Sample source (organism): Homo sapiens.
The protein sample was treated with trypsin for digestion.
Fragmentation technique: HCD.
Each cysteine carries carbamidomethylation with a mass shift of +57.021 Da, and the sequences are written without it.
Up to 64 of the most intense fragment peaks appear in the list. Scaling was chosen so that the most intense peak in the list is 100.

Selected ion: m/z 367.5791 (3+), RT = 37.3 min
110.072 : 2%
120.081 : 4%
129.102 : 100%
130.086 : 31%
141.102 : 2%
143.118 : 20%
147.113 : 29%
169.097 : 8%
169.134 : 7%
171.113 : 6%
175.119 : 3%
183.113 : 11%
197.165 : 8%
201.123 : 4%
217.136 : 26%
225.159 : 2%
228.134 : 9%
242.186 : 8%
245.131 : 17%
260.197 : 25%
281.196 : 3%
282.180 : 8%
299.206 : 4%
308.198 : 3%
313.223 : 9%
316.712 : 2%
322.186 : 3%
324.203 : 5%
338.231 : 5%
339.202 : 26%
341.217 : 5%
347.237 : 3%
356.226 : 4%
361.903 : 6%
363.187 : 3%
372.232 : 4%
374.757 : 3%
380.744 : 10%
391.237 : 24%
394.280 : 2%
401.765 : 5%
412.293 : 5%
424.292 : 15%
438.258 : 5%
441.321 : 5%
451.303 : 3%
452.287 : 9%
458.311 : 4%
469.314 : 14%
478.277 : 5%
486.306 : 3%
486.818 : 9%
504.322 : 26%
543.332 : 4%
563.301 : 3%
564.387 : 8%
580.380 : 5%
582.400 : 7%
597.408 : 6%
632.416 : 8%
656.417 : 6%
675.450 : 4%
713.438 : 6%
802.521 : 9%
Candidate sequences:
#1 KGLGLKIMLK 99%
PTMs: none | Intensity explained: 76% | Bond coverage: 9 of 9 | Species: Homo sapiens | Residues whose order the peaks leave open: none
Fragment matches: 129.102 (y1-H2O); 130.086 (y1-NH3); 147.113 (y1); 504.322 (y4); 339.202 (b4-NH3); 217.136 (int(IM-CO)); 260.197 (y2); 391.237 (y3); 143.118 (int(GL-CO)); 245.131 (int(IM)); 469.314 (b5); 452.287 (b5-NH3); 228.134 (int(GLG)); 486.818 (y9++); 802.521 (y7); 242.186 (y2-H2O); 282.180 (b3-NH3); 169.097 (b2-NH3); 632.416 (y5); 171.113 (int(GL)); 597.408 (b6); 361.903 (precursor-NH3+++); 441.321 (a5); 341.217 (int(GLGL)); 401.765 (y7++); 580.380 (b6-NH3); 412.293 (int(LGLK)); 356.226 (b4); 299.206 (b3); 458.311 (y8++); 308.198 (y5-NH3++); 347.237 (b7-NH3++); 281.196 (b3-H2O); 451.303 (b5-H2O); 141.102 (b3-H2O++); 316.712 (y5++)